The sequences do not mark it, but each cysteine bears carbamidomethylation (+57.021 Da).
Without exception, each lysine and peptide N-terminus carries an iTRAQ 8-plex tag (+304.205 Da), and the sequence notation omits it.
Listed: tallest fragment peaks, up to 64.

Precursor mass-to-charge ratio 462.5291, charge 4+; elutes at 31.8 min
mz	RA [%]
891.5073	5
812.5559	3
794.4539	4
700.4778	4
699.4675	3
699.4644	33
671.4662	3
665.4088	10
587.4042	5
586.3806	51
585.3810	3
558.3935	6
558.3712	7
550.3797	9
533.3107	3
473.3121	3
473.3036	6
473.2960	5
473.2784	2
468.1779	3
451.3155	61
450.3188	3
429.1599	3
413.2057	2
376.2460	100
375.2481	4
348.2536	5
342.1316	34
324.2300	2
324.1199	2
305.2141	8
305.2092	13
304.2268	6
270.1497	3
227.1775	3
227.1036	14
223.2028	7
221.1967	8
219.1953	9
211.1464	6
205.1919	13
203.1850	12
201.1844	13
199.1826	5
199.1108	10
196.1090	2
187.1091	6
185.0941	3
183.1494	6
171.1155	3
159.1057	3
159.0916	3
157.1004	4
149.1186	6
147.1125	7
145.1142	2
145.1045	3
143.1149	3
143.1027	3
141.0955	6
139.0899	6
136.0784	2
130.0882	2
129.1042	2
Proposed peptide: APIILGSPEDVK (0.99)
PTMs: only the fixed ones
Theoretical neutral mass: 1846.1025 Da
Matched intensity: 50%
Species: Felis catus
Explained peaks: 376.2460 = b1; 451.3155 = y1; 586.3806 = b3; 227.1036 = int. PE; 305.2092 = intact tag; 665.4088 = y3; 550.3797 = y2; 558.3935 = a3; 473.3036 = b2; 891.5073 = y5; 348.2536 = a1; 794.4539 = y4; 429.1599 = int. SPED; 699.4675 = b4; 812.5559 = b5

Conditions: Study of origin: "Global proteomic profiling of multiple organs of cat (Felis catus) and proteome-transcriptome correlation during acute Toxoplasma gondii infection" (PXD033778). Organism: Felis catus. The enzyme used for digestion was trypsin. The measurements were made on TripleTOF 5600.